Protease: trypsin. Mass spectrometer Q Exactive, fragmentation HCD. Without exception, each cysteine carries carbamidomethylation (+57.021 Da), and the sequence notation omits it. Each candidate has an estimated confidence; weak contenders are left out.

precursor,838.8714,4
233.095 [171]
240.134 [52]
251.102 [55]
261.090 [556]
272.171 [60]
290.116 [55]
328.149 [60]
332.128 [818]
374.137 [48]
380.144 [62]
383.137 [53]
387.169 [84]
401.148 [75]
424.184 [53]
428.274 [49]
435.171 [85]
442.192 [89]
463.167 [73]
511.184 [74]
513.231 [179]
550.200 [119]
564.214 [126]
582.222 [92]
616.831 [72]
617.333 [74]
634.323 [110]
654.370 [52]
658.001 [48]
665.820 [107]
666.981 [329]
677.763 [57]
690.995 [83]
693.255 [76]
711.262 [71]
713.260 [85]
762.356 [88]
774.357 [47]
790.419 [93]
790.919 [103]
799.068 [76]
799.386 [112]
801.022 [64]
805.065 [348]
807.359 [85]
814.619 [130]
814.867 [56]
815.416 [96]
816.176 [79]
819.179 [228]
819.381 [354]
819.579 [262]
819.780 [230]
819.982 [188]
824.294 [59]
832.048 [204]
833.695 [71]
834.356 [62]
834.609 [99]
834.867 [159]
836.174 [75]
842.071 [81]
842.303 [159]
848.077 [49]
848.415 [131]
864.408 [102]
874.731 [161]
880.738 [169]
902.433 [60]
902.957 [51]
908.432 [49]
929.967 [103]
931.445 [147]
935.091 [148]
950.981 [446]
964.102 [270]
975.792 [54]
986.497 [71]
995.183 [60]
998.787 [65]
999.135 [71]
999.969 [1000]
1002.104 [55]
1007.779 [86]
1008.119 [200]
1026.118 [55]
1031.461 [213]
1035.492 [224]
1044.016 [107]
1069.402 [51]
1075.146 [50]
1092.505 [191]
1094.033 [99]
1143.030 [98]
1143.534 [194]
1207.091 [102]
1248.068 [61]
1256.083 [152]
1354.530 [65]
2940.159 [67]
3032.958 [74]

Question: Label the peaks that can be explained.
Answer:
m/z 272.171: y2 +PR
m/z 428.274: y3 +R
m/z 654.370: y5 +PE
m/z 665.820: y11++
m/z 864.408: y14++ +PYH
m/z 999.969: y17++ +PSS
m/z 666.981: y17+++
m/z 1035.492: y18++ +A
m/z 1092.505: y19++ +N
m/z 1143.030: y20++ +T
m/z 762.356: y20+++
m/z 1256.083: y22++ +PE
m/z 880.738: y23+++ +E
m/z 935.091: y24+++ +Y
m/z 964.102: y25+++ +S
m/z 1007.779: y26+++ +M
m/z 1031.461: y27+++ +A
m/z 261.090: b2 +ME
m/z 332.128: b3 +A
m/z 463.167: b4 +M
m/z 550.200: b5 +S
m/z 713.260: b6 +Y
m/z 842.303: b7 +E
m/z 1354.530: b12
m/z 616.831: y11-H3PO4++
m/z 815.416: y14-H3PO4++
m/z 950.981: y17-H3PO4++
m/z 986.497: y18-H3PO4++
m/z 1094.033: y20-H3PO4++
m/z 1207.091: y22-H3PO4++
m/z 824.294: b7-H2O
m/z 233.095: a2
m/z 435.171: a4
m/z 834.356: prec-H2O++++
m/z 834.609: prec-NH3++++
m/z 251.102: SY internal
m/z 290.116: AMS internal
m/z 328.149: PET internal
m/z 380.144: SYE internal
m/z 442.192: PETN internal
m/z 511.184: MSYE internal
m/z 513.231: PETNA internal
m/z 564.214: RT(+79.97)PE internal
m/z 617.333: y11-H3PO4++ isotope
m/z 834.867: prec-NH3++++ isotope
m/z 1008.119: y26+++ isotope
m/z 1143.534: y20++ isotope

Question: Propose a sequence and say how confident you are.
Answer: MEAMSYEPETNAPSSPYHPAGNRT(+79.97)PERPR
Confidence: confident

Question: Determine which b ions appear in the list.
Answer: b2, b3, b4, b5, b6, b7 and b12.

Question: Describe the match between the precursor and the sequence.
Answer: Theory gives m/z 838.8682; the error is then +3.8 ppm.